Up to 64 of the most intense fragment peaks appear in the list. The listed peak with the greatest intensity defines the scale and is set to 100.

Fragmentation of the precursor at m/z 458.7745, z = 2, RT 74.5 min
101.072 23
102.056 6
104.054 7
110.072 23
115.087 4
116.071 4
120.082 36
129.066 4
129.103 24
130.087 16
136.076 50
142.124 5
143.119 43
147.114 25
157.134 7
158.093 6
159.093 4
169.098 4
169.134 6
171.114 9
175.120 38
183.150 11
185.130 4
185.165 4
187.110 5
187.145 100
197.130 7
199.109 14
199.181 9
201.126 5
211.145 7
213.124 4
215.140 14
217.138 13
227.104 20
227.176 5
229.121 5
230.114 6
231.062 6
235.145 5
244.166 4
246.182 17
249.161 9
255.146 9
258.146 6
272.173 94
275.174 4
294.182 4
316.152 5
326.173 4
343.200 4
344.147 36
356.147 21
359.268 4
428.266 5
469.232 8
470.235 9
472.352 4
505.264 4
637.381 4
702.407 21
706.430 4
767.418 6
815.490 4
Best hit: TLDDLIVK (prob. 99%)
Modifications: none; Molecular formula: C41H73N9O14; Precursor mass error: +7.4 ppm; Matched intensity: 31%; Bond coverage: 6 of 7; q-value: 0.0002; Organism: Candida albicans; Measured neutral mass: 915.534 Da; Order taken from the database: none
Fragment assignments:
101.072 23 ?
102.056 6 ?
104.054 7 ?
110.072 23 ?
115.087 4 ?
116.071 4 ?
120.082 36 ?
129.066 4 ?
129.103 24 y1-H2O+
130.087 16 y1-NH3+
136.076 50 ?
142.124 5 ?
143.119 43 ?
147.114 25 y1+
157.134 7 ?
158.093 6 ?
159.093 4 ?
169.098 4 ?
169.134 6 ?
171.114 9 ?
175.120 38 ?
183.150 11 ?
185.130 4 ?
185.165 4 ?
187.110 5 ?
187.145 100 a2+
197.130 7 b2-H2O+
199.109 14 ?
199.181 9 ?
201.126 5 ?
211.145 7 ?
213.124 4 ?
215.140 14 b2+
217.138 13 ?
227.104 20 ?
227.176 5 ?
229.121 5 ?
230.114 6 ?
231.062 6 ?
235.145 5 ?
244.166 4 ?
246.182 17 y2+
249.161 9 ?
255.146 9 ?
258.146 6 ?
272.173 94 ?
275.174 4 ?
294.182 4 ?
316.152 5 ?
326.173 4 ?
343.200 4 ?
344.147 36 LDD internal
356.147 21 ?
359.268 4 y3+
428.266 5 ?
469.232 8 ?
470.235 9 ?
472.352 4 y4+
505.264 4 ?
637.381 4 ?
702.407 21 y6+
706.430 4 ?
767.418 6 ?
815.490 4 y7+

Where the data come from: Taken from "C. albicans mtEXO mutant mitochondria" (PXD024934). Biological source: Candida albicans. Conditions of this sample: material: isolated mitochondria; extract: FASP trypsin digest. Proteins were digested with trypsin. Recorded with HCD fragmentation (instrument: LTQ Orbitrap Elite).